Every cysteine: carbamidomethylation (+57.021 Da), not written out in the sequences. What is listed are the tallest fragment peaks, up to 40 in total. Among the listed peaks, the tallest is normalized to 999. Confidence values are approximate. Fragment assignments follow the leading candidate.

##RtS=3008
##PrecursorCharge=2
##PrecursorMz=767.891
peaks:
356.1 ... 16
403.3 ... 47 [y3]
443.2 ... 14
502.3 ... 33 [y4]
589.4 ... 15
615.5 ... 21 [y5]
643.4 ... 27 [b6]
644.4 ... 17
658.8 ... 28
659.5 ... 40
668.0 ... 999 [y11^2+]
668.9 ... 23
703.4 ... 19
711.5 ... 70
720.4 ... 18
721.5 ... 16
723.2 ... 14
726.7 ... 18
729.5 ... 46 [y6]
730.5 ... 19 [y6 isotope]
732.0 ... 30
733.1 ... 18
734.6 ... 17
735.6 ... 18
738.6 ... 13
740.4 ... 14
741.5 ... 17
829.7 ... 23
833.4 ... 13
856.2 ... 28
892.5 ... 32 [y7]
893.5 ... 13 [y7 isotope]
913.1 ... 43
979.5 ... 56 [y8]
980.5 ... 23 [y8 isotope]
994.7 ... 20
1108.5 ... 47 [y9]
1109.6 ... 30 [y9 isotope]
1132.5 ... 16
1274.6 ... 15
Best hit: ISPEESYNLVVER
Assignment confidence: confident, 99%
PTMs: none
Elemental formula: C67H107N17O24
Calculated mass: 1533.7675 Da
Backbone bonds with an ion: 8 of 12
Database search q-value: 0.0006
Precursor neutral mass: 1533.767 Da
Order taken from the database: I1-S2, P3-E4, V11-R13

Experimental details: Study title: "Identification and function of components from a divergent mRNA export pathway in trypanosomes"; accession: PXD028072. Sample from Trypanosoma cruzi Dm28c. Sample details: strain: Dm28c; treatment: pull-down bait TcSub2. Proteolysis was carried out with trypsin. The instrument was LTQ Orbitrap XL ETD. Fragment tolerance: 0.5 m/z.